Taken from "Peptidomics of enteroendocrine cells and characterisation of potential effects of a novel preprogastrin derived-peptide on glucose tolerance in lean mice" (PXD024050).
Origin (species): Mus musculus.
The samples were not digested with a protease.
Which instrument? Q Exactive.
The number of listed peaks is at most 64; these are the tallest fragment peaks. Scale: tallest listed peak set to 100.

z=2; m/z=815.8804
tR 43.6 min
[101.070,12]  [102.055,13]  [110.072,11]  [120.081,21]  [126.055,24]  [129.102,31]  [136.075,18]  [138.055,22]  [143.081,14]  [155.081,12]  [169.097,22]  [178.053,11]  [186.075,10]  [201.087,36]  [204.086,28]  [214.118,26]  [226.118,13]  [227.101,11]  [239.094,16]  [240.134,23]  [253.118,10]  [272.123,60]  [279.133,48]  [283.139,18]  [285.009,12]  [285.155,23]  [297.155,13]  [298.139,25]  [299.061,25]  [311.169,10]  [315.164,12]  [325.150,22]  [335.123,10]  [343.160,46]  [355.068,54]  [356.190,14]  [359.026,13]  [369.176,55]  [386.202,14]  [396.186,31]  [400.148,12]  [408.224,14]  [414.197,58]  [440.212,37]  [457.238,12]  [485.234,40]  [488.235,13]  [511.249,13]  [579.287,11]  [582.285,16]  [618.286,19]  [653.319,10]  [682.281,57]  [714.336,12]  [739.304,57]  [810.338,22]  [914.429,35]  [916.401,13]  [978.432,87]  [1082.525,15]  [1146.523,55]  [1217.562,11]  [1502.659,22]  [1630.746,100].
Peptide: AEAAAAPAPAAGPGQM[Oxidation]SF
How sure: 0.98
Mods: oxidation on M16
Chemical formula: C70H107N19O24S
Bond coverage: 12 of 17
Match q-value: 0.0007
Source protein: ATP synthase F(1) complex subunit delta, mitochondrial (Atp5f1d, Q9D3D9)
Residues: 23-40
Species: Mus musculus
Labelled peaks:
imm(Q)	101.070
imm(E)	102.055
imm(F)	120.081
b2	201.087
AAA internal	214.118
AGP internal	226.118
AAP internal	240.134
y2	253.118
b3	272.123
PGQ internal	283.139
AAAA internal	285.155
PAAG internal	297.155
AAAP internal	311.169
a4	315.164
b4-H2O	325.150
b4	343.160
a5	386.202
b5-H2O	396.186
y3	400.148
PAPAA internal	408.224
b5	414.197
a6	457.238
b6	485.234
b7	582.285
y6-CH4SO	618.286
b8	653.319
y6	682.281
y7	739.304
y8	810.338
y10-CH4SO	914.429
y10	978.432
y12-CH4SO	1082.525
y12	1146.523
y13	1217.562
p	1630.746